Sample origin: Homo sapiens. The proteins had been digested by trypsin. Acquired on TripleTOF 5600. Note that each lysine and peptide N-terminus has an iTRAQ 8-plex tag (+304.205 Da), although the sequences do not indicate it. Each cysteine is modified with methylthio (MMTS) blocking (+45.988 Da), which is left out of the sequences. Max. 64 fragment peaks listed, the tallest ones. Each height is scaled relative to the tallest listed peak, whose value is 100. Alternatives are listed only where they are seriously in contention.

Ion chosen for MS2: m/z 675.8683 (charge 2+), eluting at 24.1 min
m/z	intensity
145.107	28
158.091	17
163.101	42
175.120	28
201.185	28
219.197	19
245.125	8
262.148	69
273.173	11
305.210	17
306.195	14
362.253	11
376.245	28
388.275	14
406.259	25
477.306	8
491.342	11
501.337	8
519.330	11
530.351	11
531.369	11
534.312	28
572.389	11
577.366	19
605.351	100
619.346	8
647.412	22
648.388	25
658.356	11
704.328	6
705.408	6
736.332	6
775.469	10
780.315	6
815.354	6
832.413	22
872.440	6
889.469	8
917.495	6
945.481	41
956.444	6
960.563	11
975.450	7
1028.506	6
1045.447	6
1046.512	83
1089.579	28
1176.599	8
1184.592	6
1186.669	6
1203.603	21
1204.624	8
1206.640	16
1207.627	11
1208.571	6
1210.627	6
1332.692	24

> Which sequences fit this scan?
TLQQNAESR
Confidence: 0.99

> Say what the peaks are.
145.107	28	?
158.091	17	y(1)-NH3
163.101	42	?
175.120	28	y(1)
201.185	28	?
219.197	19	?
245.125	8	y(2)-NH3
262.148	69	y(2)
273.173	11	?
305.210	17	tag ion
306.195	14	?
362.253	11	?
376.245	28	?
388.275	14	?
406.259	25	b(1)
477.306	8	?
491.342	11	a(2)
501.337	8	b(2)-H2O
519.330	11	?
530.351	11	?
531.369	11	?
534.312	28	?
572.389	11	?
577.366	19	?
605.351	100	?
619.346	8	?
647.412	22	b(3)
648.388	25	?
658.356	11	?
704.328	6	y(6)
705.408	6	?
736.332	6	?
775.469	10	b(4)
780.315	6	?
815.354	6	y(7)-NH3
832.413	22	?
872.440	6	?
889.469	8	?
917.495	6	?
945.481	41	y(8)
956.444	6	?
960.563	11	?
975.450	7	?
1028.506	6	?
1045.447	6	?
1046.512	83	?
1089.579	28	b(7)
1176.599	8	b(8)
1184.592	6	?
1186.669	6	?
1203.603	21	?
1204.624	8	?
1206.640	16	?
1207.627	11	?
1208.571	6	?
1210.627	6	?
1332.692	24	?